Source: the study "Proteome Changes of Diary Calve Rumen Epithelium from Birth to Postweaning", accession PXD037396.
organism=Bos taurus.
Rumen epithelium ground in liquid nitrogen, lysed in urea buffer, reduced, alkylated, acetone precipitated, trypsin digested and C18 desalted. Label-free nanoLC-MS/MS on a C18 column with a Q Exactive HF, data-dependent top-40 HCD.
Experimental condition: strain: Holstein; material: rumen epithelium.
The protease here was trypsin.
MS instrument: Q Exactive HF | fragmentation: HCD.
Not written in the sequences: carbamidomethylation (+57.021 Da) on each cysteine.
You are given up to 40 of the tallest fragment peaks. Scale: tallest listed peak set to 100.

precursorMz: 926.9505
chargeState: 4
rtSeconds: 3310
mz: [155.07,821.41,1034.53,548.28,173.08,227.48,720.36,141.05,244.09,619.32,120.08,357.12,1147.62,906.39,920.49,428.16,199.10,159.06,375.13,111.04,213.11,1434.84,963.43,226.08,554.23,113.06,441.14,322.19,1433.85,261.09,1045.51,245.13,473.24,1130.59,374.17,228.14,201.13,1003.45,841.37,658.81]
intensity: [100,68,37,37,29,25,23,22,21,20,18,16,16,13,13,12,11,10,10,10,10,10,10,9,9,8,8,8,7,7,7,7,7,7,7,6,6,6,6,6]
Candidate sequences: {"ENMAYTVECLRDDVDILMEFLLNVTTAPEFR": 0.90}
Elemental formula: C162H254N40O53S3
Calculated monoisotopic mass: 3703.7572 Da
Explained intensity: 49%
Bonds covered: 9 of 30
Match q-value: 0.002
Precursor neutral mass: 3703.773 Da
Ion assignments: 120.08 imm. F | 201.13 internal TV | 226.08 b2-H2O+ | 244.09 b2+ | 245.13 internal LM | 261.09 internal ME | 322.19 y2+ | 357.12 b3-H2O+ | 374.17 internal LME | 375.13 b3+ | 428.16 b4-H2O+ | 473.24 internal DILM | 548.28 y4+ | 619.32 y5+ | 821.41 y7+ | 906.39 b15++ | 920.49 y8+ | 1034.53 y9+ | 1130.59 y10-NH3+